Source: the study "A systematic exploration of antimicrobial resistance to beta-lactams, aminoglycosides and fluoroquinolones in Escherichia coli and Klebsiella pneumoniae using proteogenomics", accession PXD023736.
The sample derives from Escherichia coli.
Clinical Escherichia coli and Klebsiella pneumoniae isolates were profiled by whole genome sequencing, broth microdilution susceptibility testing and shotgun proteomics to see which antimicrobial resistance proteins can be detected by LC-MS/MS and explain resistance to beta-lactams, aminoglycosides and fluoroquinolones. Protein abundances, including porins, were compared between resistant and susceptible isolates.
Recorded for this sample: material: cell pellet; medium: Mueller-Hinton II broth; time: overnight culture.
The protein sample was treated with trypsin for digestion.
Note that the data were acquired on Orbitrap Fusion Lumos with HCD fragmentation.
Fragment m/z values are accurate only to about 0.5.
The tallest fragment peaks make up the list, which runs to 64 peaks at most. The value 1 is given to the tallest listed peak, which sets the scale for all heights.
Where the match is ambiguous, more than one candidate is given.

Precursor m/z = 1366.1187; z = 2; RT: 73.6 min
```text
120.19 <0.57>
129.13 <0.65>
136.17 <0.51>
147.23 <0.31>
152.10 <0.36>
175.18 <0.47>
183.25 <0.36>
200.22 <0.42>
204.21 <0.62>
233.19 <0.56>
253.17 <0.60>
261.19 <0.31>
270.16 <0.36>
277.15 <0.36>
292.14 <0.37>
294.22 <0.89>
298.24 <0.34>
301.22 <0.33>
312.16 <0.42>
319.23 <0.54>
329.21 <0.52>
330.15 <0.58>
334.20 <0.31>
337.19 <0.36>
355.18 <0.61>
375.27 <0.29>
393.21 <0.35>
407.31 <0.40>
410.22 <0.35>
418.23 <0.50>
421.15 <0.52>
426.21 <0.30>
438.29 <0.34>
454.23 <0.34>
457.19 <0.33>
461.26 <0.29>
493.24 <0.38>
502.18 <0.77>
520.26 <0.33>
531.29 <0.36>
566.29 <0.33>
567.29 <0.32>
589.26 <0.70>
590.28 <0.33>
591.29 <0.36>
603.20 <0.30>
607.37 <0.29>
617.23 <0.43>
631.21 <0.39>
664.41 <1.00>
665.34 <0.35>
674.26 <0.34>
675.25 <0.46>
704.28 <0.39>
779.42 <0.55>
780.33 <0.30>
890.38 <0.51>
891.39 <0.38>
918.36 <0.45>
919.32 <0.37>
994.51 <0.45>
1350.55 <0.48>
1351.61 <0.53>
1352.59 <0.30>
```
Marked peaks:
* 147.23 = y1
* 294.22 = y2
* 407.31 = y3
* 520.26 = y4
* 607.37 = y5
* 664.41 = y6
* 779.42 = y7
* 994.51 = y10
* 129.13 = y1-H2O
* 355.18 = b4-NH3
* 631.21 = b6-NH3
* 200.22 = a2
* 120.19 = F immonium
* 136.17 = Y immonium
* 665.34 = y6 M+1
* 780.33 = y7 M+1
Sequence: QVSGM[Oxidation]EYTLC[Carbamidomethyl]NSFGFGGTN[Deamidated]GSLIFK 0.85
Chemical formula: C120H179N29O40S2 | Matched intensity: 29% | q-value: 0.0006 | Organism: Escherichia coli | Order not fixed by the main ion series: Q1-F15, G16-T18